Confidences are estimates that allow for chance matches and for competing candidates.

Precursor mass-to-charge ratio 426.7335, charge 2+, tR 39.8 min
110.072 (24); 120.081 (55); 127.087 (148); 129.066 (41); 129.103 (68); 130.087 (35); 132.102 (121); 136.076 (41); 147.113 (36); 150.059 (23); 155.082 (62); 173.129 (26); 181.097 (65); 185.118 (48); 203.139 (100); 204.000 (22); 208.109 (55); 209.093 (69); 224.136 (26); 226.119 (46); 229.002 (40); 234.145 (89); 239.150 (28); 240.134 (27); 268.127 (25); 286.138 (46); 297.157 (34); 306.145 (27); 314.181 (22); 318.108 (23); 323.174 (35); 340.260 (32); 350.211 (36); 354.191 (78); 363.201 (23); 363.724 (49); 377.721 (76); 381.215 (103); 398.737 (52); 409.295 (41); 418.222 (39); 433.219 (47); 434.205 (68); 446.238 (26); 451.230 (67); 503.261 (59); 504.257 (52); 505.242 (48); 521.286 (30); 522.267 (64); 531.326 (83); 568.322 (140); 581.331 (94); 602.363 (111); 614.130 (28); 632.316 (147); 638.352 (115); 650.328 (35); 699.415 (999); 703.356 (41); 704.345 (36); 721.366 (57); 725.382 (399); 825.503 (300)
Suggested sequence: QPPAGAQAL - high, 99%
Calculated monoisotopic mass: 851.4501 Da
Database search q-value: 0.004
From protein: Msx2-interacting protein (SPEN, Q96T58)
Residues: 2248-2256
Neutral mass: 851.452 Da
Residues the ladder does not order: Q1-P2, A4-G5
Annotation: 132.102 is y1, 203.139 is y2, 208.109 is b2-H2O, 209.093 is b2-NH3, 226.119 is b2, 297.157 is PAGA internal, 306.145 is b3-NH3, 323.174 is b3, 418.222 is parent-NH3²⁺, 433.219 is b5-H2O, 434.205 is b5-NH3, 451.230 is b5, 504.257 is b6-H2O, 505.242 is b6-NH3, 522.267 is b6, 632.316 is b7-H2O, 650.328 is b7, 703.356 is b8-H2O, 704.345 is b8-NH3, 721.366 is b8

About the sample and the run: Species of origin: Homo sapiens. The sample: material: primary tumor tissue (colon); clinical group: gastrointestinal stromal tumor; extract: HLA class I peptides (W6/32 immunoprecipitation). The peptides were analyzed without enzymatic digestion. The experiment used Orbitrap Ascend as its mass spectrometer.